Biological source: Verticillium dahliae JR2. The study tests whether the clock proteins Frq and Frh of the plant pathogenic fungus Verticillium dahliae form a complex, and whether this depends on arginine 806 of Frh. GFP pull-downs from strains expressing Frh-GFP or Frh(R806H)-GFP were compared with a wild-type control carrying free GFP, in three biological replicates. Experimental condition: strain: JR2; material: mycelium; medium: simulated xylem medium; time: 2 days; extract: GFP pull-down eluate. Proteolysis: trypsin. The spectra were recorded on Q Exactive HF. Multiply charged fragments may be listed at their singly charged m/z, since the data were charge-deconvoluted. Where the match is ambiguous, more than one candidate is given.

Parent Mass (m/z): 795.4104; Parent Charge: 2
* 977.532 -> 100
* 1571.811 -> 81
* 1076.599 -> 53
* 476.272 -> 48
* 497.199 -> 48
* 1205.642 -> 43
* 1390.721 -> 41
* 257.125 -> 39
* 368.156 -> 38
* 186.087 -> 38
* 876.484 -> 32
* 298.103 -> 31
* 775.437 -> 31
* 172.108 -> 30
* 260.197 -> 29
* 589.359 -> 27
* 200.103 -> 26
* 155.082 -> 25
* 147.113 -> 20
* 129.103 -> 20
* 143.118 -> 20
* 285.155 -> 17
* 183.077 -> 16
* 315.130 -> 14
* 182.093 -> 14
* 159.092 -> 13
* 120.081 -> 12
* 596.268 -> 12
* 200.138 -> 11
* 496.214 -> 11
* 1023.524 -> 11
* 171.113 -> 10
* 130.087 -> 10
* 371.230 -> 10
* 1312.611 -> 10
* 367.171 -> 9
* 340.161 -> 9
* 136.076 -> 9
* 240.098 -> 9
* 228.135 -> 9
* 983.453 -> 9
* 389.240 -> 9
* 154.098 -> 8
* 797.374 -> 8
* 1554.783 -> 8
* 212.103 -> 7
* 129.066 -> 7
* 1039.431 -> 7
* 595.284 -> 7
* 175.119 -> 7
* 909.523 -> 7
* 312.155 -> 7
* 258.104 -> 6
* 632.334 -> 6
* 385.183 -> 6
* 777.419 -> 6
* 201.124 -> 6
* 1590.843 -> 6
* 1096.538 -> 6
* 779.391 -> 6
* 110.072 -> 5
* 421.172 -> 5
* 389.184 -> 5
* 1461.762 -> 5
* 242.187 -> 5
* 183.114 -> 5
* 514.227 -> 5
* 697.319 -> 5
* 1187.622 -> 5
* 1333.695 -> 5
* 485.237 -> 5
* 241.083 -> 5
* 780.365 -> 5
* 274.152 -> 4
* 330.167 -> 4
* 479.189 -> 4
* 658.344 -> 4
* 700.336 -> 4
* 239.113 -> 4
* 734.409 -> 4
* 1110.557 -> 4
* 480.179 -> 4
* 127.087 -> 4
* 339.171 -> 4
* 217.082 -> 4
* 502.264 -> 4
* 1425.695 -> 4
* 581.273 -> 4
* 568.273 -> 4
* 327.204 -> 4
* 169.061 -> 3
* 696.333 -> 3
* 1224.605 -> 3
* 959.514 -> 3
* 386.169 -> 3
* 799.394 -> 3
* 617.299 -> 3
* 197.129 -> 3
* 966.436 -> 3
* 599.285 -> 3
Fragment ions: int AG 129.066, y1-H2O 129.103, y1-NH3 130.087, y1 147.113, immonium W 159.092, a2 172.108, b2-H2O 182.093, b2-NH3 183.077, int VT-H2O 183.114, int GQ 186.087, b2 200.103, int VT 201.124, int SE 217.082, b3-H2O 239.113, b3-NH3 240.098, y2-H2O 242.187, b3 257.125, y2 260.197, int EVT-H2O 312.155, int GQE 315.130, int EVT 330.167, b4-H2O 367.171, b4-NH3 368.156, y3-H2O 371.230, b4 385.183, int AGQE 386.169, int TTW 389.184, y3 389.240, y4 476.272, b5-H2O 496.214, b5-NH3 497.199, int TTWL 502.264, b5 514.227, y5 589.359, b6-H2O 595.284, b6-NH3 596.268, y11-H2O^2 658.344, b7-H2O 696.333, b7-NH3 697.319, y6 775.437, b8-H2O 797.374, y7 876.484, y8-H2O 959.514, y8 977.532, b9-H2O 983.453, y9 1076.599, b10-H2O 1096.538, y10-H2O 1187.622, y10 1205.642, b12-H2O 1312.611, y11 1333.695, y12 1390.721, b13-H2O 1425.695, y13 1461.762
Interpretation: QAGQEVTTWLSELK (prob. 99%)
Monoisotopic mass: 1588.8097 Da | Cleavages seen: 13 of 13 | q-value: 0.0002 | Measured neutral mass: 1588.806 Da | Stretches of unproven order: none